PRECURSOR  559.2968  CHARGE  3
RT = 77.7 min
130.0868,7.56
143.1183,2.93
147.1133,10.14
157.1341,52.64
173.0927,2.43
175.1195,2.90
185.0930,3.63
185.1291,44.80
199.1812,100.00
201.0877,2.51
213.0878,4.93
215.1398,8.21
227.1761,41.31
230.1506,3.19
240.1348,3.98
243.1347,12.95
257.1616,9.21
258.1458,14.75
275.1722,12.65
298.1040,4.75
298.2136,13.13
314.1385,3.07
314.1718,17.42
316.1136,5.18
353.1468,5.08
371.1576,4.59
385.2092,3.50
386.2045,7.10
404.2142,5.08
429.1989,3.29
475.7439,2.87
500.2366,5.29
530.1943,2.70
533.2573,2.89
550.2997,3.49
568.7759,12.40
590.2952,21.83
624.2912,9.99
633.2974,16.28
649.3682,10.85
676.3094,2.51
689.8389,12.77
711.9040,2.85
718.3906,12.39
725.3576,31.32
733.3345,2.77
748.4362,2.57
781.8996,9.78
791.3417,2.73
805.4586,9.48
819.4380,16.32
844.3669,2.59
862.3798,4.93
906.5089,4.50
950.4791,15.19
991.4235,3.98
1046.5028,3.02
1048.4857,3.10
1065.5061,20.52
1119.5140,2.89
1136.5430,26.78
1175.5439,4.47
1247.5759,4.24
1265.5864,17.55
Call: ILALEADMTKWEQK
Match confidence: 99%
Other contenders: none
Mods: none | Chemical formula: C75H122N18O23S | Theoretical neutral mass: 1674.8651 Da | Explained intensity: 86% | Bond coverage: 13 of 13 | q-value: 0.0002
Explained peaks: 199.1812 is a(2); 157.1341 is internal-LA-CO; 185.1291 is internal-LA; 227.1761 is b(2); 725.3576 is y(12)++; 1136.5430 is y(9); 590.2952 is y(4); 1065.5061 is y(8); 1265.5864 is y(10); 314.1718 is internal-ALE; 819.4380 is y(6); 633.2974 is y(10)++; 950.4791 is y(7); 258.1458 is y(2)-NH3; 298.2136 is b(3); 243.1347 is internal-LE; 689.8389 is y(11)++; 275.1722 is y(2); 568.7759 is y(9)++; 718.3906 is y(5); 147.1133 is y(1); 624.2912 is y(10)-H2O++; 781.8996 is y(13)++; 257.1616 is y(2)-H2O; 215.1398 is internal-LE-CO; 130.0868 is y(1)-NH3; 386.2045 is y(3)-H2O; 316.1136 is internal-EAD; 404.2142 is y(3); 298.1040 is internal-EAD-H2O; 1247.5759 is y(10)-H2O; 385.2092 is internal-ALEA; 429.1989 is internal-LEAD; 230.1506 is internal-TK; 1048.4857 is y(8)-NH3; 533.2573 is y(8)++; 1119.5140 is y(9)-NH3; 475.7439 is y(7)++; 201.0877 is internal-EA; 173.0927 is internal-EA-CO

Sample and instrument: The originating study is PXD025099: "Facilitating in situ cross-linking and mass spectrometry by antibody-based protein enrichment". Source organism: Homo sapiens. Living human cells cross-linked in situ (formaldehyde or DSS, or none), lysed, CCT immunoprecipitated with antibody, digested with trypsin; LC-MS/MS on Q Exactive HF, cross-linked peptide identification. The sample: treatment: no cross-linker; extract: anti-CCT antibody immunoprecipitation. The protease here was trypsin. Mass spectrometer: Q Exactive HF. Fragmentation method: HCD.